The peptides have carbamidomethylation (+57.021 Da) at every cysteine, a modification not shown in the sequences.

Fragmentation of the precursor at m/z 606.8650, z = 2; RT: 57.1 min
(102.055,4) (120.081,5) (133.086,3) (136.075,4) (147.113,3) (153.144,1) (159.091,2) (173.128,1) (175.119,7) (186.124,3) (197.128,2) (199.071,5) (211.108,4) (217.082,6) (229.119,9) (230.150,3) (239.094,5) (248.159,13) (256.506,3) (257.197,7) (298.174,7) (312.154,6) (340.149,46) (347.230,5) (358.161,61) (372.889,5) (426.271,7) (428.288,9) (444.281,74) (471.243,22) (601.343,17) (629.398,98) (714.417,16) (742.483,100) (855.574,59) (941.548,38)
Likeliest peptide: [Formyl]-LSELLGKPVTK
P(correct): 90%
Mods: formylation on the N-terminus | Elemental formula: C55H97N13O17 | Monoisotopic mass: 1211.7125 Da | Error: +2.4 ppm | Intensity explained: 82% | Residues whose order the peaks leave open: L1-S2, G6-K7
Fragment annotation: 102.055 [immonium E] | 147.113 [y1] | 186.124 [int(GK)] | 197.128 [int(PV)] | 199.071 [int(SE-H2O)] | 211.108 [b2-H2O] | 217.082 [int(SE)] | 229.119 [b2] | 230.150 [y2-H2O] | 248.159 [y2] | 298.174 [int(PVT)] | 340.149 [b3-H2O] | 347.230 [y3] | 358.161 [b3] | 426.271 [y4-H2O] | 428.288 [y8++] | 444.281 [y4] | 471.243 [b4] | 629.398 [y6] | 742.483 [y7] | 855.574 [y8]

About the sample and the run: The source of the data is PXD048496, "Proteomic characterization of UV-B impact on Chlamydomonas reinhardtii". The origin of the sample is Chlamydomonas reinhardtii. Cells disrupted with glass beads; membrane-enriched pellet solubilized in SDS/Laemmli, stacked in NuPAGE gel, in-gel trypsin digestion; nanoLC-MS/MS on a C18 column with 120-min gradient, Q Exactive HF, label-free. Recorded for this sample: material: cells, membrane-enriched pellet; treatment: UV-B; time: 16 h; medium: High Salt Medium. Enzyme used for proteolysis: trypsin. The peptides were measured on Q Exactive HF.